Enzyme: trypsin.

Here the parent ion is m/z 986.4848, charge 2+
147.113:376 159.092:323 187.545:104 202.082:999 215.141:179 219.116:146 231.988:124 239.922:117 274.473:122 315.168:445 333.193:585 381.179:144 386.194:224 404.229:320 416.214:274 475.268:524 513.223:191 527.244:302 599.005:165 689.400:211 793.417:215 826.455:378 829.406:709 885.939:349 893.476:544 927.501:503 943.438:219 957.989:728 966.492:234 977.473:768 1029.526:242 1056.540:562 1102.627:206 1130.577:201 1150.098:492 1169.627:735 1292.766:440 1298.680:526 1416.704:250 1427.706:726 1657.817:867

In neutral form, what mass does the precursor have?
A neutral mass of 1970.955 Da follows from (m/z − 1.00728) × 2.

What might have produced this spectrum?
#1 SNLTEEELETHTIAAWK - 99%

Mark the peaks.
{"202.082": "b2", "1657.817": "y14", "977.473": "precursor-H2O^2", "1169.627": "y10", "1427.706": "y12", "829.406": "y14^2", "333.193": "y2", "1056.540": "y9", "1298.680": "y11", "475.268": "y4", "927.501": "y8", "315.168": "b3", "826.455": "y7", "147.113": "y1", "885.939": "y15^2", "159.092": "imm. W", "404.229": "y3", "527.244": "b5-H2O", "416.214": "b4", "689.400": "y6", "215.141": "int(LT)"}